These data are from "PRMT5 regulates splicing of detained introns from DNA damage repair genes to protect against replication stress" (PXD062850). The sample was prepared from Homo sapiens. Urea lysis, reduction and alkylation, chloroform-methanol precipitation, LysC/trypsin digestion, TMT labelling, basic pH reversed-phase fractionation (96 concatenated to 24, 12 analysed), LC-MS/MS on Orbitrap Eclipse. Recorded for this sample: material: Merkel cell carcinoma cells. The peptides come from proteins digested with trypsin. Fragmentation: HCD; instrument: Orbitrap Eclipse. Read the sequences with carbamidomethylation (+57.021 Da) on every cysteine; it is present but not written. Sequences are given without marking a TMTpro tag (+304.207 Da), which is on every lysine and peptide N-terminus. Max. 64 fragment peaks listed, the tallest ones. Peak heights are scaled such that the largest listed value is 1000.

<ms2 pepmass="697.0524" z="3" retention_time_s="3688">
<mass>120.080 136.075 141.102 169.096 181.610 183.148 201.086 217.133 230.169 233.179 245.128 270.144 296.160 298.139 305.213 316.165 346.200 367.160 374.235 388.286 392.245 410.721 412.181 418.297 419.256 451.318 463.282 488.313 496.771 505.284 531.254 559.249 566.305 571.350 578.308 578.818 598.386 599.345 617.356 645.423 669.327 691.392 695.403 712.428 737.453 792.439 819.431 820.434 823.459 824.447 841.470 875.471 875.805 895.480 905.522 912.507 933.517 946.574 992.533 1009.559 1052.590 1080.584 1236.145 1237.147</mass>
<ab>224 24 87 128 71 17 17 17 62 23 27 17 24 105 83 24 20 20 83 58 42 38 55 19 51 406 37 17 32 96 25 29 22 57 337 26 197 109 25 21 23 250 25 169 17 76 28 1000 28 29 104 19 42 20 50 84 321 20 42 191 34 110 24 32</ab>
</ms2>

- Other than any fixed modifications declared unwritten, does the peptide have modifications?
  Modifications to report: none.

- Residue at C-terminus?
  K (lysine).

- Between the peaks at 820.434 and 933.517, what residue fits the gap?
  The two peaks differ by 113.083; this matches leucine or isoleucine (L/I), residue mass 113.084.

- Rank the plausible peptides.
  SADLEIFPAENFK (99%)

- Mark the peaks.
  y1 451.318; y2 598.386; y3 712.428; y4 841.470; y5 912.507; y6 1009.559; y6++ 505.284; y7++ 578.818; b1 392.245; b2 463.282; b3 578.308; b4 691.392; b5 820.434; b6 933.517; b7 1080.584; y3-NH3 695.403; y4-H2O 823.459; y4-NH3 824.447; y5-NH3 895.480; y6-NH3 992.533; y6-NH3++ 496.771; a5 792.439; a6 905.522; a7 1052.590; internal-PA-CO 141.102; internal-PA 169.096; internal-AE 201.086; internal-FP-CO 217.133; internal-FP 245.128; internal-PAE 298.139; internal-FPA 316.165; internal-PAEN 412.181; internal-PAENF 559.249; imm F 120.080; whole tag 305.213

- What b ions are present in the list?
  b1, b2, b3, b4, b5, b6 and b7.

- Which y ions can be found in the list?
  y1, y2, y3, y4, y5, y6 and y7.